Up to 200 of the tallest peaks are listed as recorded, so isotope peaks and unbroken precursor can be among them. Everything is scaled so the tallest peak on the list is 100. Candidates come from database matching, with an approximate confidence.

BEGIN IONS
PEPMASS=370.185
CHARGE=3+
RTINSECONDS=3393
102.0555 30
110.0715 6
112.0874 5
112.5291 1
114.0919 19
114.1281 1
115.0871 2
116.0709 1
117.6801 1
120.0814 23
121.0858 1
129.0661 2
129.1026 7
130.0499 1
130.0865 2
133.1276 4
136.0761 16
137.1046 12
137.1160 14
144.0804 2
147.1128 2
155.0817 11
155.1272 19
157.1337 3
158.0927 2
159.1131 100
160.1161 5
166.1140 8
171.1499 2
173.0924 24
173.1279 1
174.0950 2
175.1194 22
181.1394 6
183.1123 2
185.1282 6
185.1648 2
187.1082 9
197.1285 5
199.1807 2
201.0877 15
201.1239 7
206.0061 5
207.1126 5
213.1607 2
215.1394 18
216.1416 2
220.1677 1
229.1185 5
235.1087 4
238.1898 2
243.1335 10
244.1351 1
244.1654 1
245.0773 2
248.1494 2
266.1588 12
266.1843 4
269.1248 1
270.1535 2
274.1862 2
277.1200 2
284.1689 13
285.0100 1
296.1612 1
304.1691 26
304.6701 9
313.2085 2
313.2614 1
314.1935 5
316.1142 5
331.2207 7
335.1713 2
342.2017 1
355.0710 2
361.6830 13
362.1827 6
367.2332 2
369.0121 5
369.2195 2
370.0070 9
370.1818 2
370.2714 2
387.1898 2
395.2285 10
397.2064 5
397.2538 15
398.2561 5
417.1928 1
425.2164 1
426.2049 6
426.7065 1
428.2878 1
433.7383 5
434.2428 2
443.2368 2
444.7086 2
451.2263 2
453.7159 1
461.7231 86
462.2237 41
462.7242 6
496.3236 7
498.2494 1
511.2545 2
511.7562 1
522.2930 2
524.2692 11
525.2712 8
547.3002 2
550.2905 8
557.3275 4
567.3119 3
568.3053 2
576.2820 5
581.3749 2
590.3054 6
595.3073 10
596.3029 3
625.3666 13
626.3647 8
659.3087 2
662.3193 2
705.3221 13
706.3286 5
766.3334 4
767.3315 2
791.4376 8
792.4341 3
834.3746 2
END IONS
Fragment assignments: [(175.1194, "y1 +R"), (331.2207, "y2 +R"), (166.1140, "y2^2"), (304.1691, "y4^2 +FE"), (361.6830, "y5^2 +D"), (426.2049, "y6^2 +E"), (461.7231, "y7^2 +A"), (511.2545, "y8^2 +V"), (187.1082, "b2 +SV"), (387.1898, "b4 +AE"), (158.0927, "y1-17"), (313.2085, "y2-18"), (314.1935, "y2-17"), (443.2368, "y3-17"), (590.3054, "y4-17"), (834.3746, "y6-17"), (159.1131, "a2"), (370.1818, "p^3"), (173.0924, "internal AE-28"), (201.0877, "internal AE"), (245.0773, "internal ED"), (277.1200, "internal FE"), (316.1142, "internal AED"), (102.0555, "imm(E)"), (112.0874, "imm(R-17)"), (120.0814, "imm(F)"), (121.0858, "imm(F)+i"), (160.1161, "a2+i"), (174.0950, "internal AE-28+i"), (304.6701, "y4^2+i"), (362.1827, "y5^2+i"), (426.7065, "y6^2+i"), (462.2237, "y7^2+i"), (462.7242, "y7^2+2i"), (511.7562, "y8^2+i")]
Proposed peptides:
- SVAEDFERR (firm)
Molecular formula: C46H73N15O17; Calculated mass: 1107.5309 Da; Source protein: UDP-GlcNAc:betaGal beta-1,3-N-acetylglucosaminyltransferase 9 (B3GNT9, Q6UX72); Taxon: Homo sapiens; Observed mass: 1107.533 Da

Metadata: Biological source: Homo sapiens. Recorded for this sample: material: cultured cells; method: SILAC triplex (light, medium, heavy), Q Exactive HCD DDA; mixed cell types: embryonic stem cells, embryonic stem cell-derived MSC, bone marrow-derived MSC; extract: cytosolic protein fraction; fraction: 2. Digested with trypsin. The fragmentation method was HCD.